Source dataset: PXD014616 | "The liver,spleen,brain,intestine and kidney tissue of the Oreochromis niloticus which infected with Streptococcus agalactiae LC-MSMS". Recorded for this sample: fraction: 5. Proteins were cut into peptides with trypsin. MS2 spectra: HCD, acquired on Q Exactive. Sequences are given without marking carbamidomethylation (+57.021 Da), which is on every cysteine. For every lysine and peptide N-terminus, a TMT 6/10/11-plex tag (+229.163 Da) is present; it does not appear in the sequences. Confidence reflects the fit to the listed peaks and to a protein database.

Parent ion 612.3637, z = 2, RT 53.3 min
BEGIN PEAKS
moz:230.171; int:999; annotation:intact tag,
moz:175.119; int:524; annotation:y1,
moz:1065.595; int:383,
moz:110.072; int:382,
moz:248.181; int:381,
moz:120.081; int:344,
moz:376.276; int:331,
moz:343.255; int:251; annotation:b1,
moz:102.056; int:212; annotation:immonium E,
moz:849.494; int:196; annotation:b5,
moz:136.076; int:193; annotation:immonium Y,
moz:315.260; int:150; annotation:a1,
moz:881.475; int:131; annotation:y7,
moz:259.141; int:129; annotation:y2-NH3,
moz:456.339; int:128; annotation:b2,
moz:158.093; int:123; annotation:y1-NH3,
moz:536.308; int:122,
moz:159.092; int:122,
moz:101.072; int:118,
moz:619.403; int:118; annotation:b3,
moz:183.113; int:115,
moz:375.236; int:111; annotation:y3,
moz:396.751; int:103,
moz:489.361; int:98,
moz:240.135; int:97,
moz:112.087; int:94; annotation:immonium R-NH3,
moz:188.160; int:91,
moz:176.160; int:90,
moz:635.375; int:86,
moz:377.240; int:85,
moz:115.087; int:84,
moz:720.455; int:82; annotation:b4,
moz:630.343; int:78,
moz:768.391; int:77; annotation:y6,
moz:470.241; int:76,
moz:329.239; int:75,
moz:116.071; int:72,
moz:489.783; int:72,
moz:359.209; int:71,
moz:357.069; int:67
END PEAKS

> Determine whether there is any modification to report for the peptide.
The answer is no.

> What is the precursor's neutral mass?
Subtract 1.00728 from the m/z and multiply the result by 2: 1222.713 Da.

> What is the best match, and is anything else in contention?
LLYTEVTR, probability 0.99

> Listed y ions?
y1, y3, y6 and y7.

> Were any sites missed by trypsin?
The peptide contains none.

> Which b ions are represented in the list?
b1, b2, b3, b4 and b5.